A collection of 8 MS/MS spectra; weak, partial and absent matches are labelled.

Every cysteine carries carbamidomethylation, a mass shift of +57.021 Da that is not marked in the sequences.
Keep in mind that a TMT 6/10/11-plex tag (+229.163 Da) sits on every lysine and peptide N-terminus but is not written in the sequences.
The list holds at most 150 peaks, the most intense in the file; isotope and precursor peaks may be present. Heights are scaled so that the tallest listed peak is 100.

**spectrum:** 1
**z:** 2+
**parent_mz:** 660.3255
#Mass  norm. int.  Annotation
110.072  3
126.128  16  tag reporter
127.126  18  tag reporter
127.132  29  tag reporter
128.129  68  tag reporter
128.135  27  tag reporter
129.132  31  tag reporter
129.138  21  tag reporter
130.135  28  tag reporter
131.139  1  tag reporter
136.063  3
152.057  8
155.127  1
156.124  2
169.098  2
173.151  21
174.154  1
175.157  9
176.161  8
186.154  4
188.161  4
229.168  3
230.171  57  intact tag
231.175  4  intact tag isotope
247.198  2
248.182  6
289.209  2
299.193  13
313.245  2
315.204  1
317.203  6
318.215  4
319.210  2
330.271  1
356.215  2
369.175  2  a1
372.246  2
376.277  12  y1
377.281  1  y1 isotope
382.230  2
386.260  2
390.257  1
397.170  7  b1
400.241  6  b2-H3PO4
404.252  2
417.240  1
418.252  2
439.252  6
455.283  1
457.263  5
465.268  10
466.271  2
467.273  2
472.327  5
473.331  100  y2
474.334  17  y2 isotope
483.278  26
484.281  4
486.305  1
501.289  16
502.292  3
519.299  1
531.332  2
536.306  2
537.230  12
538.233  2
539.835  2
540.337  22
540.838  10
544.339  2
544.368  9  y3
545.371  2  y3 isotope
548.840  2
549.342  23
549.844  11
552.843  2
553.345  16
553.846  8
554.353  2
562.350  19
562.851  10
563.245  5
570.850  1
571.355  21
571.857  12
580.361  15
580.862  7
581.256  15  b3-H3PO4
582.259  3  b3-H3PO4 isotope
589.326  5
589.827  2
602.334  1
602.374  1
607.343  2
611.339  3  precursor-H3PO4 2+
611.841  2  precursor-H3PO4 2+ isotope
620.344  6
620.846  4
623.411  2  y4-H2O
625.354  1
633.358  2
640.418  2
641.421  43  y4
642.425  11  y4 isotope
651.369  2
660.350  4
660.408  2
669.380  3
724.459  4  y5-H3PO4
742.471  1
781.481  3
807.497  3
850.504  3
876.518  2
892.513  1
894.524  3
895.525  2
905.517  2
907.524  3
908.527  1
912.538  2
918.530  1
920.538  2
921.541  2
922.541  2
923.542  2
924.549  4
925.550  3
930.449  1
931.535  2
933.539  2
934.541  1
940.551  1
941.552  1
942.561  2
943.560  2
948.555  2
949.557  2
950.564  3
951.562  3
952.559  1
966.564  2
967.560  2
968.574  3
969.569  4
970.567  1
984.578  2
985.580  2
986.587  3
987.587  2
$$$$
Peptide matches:
- S[Phospho]TT[Phospho]PAPK	likely
- ST[Phospho]T[Phospho]PAPK	unlikely
These differ only in where the modification sits.
Protein match: Serine/arginine repetitive matrix protein 2 (Srrm2, Q8BTI8)

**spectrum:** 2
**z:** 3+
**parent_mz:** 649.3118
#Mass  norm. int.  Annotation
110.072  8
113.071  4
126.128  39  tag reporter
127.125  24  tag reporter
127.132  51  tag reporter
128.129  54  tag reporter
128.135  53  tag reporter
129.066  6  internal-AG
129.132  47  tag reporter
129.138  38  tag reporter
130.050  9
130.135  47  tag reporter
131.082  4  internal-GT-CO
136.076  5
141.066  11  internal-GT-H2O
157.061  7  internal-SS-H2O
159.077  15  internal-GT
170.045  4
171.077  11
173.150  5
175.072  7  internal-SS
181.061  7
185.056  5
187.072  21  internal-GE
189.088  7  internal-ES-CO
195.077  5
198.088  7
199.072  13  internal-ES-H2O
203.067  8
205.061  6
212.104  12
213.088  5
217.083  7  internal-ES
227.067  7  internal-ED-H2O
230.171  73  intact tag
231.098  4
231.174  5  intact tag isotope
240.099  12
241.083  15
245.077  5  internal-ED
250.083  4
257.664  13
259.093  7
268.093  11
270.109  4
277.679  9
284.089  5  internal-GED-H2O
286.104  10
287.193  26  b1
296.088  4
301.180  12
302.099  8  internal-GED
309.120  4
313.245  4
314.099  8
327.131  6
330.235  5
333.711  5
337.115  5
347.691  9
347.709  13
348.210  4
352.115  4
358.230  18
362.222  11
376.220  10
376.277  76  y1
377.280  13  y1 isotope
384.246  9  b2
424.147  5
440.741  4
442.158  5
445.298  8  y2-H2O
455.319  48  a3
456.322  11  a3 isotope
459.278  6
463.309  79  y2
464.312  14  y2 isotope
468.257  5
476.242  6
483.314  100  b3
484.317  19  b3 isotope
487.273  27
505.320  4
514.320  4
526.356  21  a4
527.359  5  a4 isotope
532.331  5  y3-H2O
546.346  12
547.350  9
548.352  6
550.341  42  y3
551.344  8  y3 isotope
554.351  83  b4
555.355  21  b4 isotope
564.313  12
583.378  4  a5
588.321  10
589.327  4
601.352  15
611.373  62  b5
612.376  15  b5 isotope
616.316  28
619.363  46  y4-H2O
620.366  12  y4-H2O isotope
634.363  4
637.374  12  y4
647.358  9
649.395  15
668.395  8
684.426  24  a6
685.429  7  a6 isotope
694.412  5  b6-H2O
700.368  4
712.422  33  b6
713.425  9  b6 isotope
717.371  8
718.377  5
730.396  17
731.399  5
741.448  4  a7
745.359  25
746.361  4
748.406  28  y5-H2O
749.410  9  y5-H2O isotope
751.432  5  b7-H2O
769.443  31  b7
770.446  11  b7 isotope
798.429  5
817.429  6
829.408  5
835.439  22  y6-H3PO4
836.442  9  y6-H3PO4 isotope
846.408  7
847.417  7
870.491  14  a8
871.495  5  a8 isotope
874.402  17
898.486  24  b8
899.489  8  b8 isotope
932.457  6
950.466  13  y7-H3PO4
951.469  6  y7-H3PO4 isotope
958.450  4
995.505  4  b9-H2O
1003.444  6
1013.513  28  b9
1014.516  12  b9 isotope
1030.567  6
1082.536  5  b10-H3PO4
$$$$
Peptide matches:
- GPVAGTGEDS[Phospho]ESSSK	likely
- GPVAGTGEDSES[Phospho]SSK	unlikely
- GPVAGTGEDSESS[Phospho]SK	unlikely
These differ only in where the modification sits.
Protein match: Treacle protein (Tcof1, O08784)

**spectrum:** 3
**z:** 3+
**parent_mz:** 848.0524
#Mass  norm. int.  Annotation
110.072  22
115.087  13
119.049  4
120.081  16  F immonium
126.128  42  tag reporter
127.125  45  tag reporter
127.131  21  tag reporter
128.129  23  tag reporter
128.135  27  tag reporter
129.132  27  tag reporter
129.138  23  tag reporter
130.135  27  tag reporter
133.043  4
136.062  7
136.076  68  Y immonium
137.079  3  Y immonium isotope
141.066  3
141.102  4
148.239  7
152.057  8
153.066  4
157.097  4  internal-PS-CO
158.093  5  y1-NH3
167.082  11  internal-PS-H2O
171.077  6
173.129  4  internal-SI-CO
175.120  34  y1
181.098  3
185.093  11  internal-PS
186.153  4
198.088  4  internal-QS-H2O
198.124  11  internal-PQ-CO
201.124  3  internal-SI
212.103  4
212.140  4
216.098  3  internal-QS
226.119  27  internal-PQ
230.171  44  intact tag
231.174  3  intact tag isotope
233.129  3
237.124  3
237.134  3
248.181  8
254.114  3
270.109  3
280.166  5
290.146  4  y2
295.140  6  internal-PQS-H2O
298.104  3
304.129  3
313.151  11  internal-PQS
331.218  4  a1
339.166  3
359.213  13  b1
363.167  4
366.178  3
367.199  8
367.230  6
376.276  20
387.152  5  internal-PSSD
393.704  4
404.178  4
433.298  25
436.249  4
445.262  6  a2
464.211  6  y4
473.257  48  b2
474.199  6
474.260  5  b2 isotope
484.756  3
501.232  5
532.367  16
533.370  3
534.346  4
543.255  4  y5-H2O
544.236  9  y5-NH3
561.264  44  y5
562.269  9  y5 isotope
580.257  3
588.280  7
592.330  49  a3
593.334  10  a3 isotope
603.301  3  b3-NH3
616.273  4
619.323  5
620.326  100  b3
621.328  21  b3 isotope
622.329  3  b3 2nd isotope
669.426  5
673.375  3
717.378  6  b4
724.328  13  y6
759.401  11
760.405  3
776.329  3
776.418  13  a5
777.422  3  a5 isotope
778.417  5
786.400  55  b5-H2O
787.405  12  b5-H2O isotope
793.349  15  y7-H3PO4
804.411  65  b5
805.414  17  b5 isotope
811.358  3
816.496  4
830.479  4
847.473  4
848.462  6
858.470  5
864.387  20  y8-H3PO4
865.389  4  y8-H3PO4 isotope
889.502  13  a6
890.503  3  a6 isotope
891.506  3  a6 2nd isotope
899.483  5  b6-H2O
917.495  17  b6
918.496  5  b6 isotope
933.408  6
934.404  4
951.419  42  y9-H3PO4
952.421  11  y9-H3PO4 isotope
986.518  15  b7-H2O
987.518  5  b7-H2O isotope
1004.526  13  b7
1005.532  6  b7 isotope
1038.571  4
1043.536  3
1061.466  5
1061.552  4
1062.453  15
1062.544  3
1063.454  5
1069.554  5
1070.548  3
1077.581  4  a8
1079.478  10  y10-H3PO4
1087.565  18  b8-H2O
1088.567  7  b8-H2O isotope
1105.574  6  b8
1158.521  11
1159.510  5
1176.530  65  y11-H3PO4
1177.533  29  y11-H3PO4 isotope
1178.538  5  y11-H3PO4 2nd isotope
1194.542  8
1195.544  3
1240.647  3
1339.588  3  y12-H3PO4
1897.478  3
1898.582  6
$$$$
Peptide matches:
- ENFPSISTYPQSAS[Phospho]YPSSDR	confident
Modifications: phosphorylation on S14; Formula: C105[13C]4H162N26[15N]O41P; Intensity explained: 76%; Residues whose order the peaks leave open: Y9-S14

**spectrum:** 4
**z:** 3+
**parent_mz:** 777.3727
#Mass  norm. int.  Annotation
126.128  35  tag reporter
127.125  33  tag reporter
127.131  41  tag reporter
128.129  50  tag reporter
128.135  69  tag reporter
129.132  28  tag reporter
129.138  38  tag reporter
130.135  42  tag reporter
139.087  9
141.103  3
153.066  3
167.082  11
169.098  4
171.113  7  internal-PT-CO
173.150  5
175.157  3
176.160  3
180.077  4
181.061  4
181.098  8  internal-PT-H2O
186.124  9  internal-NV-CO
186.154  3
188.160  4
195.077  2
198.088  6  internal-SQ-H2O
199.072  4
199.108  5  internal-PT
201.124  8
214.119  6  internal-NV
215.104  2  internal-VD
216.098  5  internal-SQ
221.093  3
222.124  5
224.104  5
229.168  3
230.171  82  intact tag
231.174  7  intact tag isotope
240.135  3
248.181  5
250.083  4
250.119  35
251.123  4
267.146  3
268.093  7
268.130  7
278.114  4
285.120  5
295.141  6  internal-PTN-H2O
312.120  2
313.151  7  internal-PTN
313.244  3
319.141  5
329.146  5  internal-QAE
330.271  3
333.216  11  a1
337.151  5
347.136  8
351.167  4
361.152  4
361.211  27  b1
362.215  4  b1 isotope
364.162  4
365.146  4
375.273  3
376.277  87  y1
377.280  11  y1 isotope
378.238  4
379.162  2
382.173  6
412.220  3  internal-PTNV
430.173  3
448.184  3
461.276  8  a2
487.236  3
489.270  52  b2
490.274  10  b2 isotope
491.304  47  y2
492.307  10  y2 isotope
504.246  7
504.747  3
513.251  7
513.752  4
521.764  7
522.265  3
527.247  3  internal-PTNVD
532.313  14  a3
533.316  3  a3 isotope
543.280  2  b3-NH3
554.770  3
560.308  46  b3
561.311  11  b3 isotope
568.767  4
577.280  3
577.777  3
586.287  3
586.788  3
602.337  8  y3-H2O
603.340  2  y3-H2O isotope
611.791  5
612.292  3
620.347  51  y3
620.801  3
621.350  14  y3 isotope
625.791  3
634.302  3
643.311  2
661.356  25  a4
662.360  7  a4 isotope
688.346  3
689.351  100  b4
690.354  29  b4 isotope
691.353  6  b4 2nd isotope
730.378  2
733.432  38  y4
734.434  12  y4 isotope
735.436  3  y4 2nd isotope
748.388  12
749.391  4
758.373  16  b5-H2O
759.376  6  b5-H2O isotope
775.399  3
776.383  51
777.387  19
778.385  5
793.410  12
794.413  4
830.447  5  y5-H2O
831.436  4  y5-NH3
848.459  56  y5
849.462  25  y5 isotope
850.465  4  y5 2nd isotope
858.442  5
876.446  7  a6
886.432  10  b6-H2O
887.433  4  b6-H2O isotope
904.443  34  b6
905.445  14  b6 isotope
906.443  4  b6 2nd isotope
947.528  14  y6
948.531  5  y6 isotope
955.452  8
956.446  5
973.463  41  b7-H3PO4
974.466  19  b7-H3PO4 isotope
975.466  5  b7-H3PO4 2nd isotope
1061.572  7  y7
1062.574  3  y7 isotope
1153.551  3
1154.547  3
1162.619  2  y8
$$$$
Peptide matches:
- MQAESQS[Phospho]PTNVDLEDK	confident
Modifications: phosphorylation on S7; Formula: C88[13C]8H159N22[15N]2O38PS; Intensity explained: 76%; Protein match: 182 kDa tankyrase-1-binding protein (Tnks1bp1, P58871); Residues whose order the peaks leave open: S5-Q6, S7-P8

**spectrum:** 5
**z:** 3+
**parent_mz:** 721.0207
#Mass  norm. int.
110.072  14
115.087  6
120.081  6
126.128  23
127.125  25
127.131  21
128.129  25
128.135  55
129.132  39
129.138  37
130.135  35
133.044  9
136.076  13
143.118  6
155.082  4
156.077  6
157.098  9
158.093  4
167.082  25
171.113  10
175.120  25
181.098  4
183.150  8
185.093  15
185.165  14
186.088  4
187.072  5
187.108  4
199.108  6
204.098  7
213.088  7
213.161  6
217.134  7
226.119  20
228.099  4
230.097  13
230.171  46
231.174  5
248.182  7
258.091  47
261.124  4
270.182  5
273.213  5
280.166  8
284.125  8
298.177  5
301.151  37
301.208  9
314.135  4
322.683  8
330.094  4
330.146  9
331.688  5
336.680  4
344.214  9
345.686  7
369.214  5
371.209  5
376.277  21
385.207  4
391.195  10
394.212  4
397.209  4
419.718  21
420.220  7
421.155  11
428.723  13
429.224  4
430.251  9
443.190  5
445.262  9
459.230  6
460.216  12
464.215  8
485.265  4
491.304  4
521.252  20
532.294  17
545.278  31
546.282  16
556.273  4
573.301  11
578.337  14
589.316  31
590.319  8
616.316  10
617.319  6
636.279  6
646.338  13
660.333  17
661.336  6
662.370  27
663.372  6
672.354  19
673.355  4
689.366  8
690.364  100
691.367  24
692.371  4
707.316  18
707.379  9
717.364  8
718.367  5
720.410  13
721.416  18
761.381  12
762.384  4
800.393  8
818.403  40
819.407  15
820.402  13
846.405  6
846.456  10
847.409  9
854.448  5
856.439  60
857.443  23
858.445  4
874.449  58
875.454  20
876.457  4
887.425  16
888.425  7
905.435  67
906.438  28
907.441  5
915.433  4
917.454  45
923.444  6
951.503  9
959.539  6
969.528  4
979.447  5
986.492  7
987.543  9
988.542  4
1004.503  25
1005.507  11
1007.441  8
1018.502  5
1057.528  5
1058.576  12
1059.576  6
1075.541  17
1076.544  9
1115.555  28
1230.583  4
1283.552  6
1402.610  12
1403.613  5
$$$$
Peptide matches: not identified

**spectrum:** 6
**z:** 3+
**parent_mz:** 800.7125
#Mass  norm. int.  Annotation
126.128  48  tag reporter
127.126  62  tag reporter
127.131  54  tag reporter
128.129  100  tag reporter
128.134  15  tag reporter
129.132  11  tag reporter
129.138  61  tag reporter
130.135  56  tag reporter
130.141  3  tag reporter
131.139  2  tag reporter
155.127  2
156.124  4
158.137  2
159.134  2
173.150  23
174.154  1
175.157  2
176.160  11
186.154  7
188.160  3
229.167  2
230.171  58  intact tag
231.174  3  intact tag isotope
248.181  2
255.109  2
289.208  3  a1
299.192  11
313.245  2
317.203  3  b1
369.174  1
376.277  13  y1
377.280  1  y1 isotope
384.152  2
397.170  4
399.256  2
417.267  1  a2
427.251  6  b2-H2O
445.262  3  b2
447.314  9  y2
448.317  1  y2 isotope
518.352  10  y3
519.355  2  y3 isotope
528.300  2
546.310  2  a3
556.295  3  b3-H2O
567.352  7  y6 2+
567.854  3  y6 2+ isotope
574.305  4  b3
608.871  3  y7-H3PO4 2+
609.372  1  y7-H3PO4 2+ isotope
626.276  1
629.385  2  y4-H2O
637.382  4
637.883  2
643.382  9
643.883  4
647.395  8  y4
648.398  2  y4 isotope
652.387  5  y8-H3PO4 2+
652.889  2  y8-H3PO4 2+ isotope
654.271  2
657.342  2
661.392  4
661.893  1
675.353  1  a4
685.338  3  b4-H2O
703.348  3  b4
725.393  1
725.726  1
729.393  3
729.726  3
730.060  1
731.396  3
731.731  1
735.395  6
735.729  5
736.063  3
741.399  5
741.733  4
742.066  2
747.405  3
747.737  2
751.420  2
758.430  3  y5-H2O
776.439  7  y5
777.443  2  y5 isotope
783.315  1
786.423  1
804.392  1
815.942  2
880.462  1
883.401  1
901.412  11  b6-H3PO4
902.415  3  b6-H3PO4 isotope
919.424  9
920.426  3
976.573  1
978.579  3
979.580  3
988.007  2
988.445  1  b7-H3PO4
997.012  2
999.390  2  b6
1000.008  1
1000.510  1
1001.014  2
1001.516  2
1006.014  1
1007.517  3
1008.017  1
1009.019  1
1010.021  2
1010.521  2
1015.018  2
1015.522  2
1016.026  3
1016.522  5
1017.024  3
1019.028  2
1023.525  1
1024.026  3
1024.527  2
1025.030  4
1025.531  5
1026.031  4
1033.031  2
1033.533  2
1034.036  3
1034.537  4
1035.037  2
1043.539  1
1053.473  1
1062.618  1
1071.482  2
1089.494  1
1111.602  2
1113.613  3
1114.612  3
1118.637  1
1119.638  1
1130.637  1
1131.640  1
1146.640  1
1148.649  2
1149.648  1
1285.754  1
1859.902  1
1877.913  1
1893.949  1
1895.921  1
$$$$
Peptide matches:
- SQEET[Phospho]DST[Phospho]KEEAAK	unlikely
- SQEETDS[Phospho]T[Phospho]KEEAAK	unlikely
- S[Phospho]QEETDST[Phospho]KEEAAK	unlikely
These differ only in where the modification sits.
Protein match: Secretogranin-3 (Scg3, P47867)

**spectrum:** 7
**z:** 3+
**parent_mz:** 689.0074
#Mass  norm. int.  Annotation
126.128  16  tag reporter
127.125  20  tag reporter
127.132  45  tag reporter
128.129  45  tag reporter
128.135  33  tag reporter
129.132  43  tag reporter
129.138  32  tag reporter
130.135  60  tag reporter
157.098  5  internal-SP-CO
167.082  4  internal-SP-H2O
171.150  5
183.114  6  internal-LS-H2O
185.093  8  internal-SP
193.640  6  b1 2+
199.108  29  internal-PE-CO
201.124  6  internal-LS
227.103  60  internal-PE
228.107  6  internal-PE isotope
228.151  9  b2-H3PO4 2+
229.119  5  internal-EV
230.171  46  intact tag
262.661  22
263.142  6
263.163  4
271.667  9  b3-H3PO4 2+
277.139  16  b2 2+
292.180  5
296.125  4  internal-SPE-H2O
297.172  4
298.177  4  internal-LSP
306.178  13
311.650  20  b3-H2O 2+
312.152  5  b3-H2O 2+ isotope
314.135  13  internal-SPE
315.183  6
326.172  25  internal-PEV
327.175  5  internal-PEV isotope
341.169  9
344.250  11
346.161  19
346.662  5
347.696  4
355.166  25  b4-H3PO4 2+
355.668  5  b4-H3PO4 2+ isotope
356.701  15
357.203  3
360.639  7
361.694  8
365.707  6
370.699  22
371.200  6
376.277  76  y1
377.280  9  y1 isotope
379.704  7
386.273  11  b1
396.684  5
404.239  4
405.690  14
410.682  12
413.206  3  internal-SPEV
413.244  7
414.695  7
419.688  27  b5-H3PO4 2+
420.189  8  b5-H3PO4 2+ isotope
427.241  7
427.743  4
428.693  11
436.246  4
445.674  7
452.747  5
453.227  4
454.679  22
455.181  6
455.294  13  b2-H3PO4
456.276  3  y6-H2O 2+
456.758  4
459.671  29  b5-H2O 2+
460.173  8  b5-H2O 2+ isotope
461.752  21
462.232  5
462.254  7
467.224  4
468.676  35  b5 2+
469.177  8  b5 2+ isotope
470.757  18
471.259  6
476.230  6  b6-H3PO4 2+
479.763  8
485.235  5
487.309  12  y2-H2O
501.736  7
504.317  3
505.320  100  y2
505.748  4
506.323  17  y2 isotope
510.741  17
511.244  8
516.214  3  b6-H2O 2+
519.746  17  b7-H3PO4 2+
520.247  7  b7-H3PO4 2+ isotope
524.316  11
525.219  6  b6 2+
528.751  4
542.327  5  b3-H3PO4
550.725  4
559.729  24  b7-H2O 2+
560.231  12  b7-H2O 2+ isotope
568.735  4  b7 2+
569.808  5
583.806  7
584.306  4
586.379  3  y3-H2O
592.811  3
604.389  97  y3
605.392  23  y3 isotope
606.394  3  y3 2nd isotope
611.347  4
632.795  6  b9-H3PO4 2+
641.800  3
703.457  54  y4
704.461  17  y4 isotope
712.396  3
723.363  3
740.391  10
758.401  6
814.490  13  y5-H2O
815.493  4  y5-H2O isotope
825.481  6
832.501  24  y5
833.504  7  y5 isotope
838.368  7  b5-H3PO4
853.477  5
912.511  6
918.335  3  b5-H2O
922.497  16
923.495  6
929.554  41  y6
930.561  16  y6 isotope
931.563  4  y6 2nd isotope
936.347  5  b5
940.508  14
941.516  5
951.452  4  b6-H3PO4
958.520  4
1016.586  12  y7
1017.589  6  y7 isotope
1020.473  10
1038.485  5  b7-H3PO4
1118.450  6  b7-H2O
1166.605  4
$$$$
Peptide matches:
- RS[Phospho]SS[Phospho]ELSPEVVEK	possible
- RS[Phospho]S[Phospho]SELSPEVVEK	unlikely
These differ only in where the modification sits.
Protein match: Serine/arginine repetitive matrix protein 2 (Srrm2, Q8BTI8)

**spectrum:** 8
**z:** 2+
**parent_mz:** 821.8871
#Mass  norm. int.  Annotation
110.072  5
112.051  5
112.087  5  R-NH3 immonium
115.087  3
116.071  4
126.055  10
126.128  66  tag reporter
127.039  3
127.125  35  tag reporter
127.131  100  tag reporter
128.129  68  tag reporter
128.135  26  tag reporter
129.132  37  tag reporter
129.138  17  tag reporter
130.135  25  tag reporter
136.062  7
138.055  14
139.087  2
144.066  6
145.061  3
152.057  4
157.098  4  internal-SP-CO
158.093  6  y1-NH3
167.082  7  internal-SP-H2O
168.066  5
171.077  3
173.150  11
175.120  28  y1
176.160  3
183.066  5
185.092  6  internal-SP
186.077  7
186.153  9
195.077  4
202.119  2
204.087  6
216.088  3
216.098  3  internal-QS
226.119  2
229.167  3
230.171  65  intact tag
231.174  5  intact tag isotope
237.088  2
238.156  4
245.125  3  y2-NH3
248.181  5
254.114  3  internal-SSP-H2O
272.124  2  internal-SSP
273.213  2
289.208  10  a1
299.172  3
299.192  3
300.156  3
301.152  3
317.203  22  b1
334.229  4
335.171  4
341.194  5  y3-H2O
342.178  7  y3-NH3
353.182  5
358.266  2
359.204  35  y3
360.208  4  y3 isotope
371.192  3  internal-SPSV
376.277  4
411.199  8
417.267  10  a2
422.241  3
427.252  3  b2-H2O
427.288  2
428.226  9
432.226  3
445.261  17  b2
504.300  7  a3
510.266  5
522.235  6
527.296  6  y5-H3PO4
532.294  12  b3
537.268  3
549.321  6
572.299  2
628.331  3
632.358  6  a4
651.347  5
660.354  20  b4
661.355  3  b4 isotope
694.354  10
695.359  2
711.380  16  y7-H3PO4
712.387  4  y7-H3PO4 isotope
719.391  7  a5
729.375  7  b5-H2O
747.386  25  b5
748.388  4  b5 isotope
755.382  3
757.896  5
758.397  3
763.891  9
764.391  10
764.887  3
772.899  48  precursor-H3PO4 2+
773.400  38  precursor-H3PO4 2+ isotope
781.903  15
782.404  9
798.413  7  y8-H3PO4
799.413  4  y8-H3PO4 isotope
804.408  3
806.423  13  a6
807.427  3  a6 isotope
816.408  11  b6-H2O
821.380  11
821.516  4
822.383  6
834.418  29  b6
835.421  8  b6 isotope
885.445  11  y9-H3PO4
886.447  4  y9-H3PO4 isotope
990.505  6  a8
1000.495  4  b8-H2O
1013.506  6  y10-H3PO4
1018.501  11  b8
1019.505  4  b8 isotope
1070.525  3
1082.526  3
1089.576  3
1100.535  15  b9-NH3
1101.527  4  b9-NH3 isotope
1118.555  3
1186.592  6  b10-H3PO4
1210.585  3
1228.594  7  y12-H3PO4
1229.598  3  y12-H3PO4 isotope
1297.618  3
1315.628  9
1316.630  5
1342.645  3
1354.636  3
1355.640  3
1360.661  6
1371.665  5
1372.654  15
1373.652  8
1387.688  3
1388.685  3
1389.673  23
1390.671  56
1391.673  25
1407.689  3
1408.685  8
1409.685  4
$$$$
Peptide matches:
- SQSQSSPSVS[Phospho]PSR	confident
Modifications: phosphorylation on S10; Formula: C60[13C]4H109N19[15N]O28P; Intensity explained: 65%; Protein match: E3 ubiquitin-protein ligase RBBP6 (Rbbp6, P97868); Residues whose order the peaks leave open: P7-S8, V9-S10, P11-S12

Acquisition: The specimen is from Mus musculus.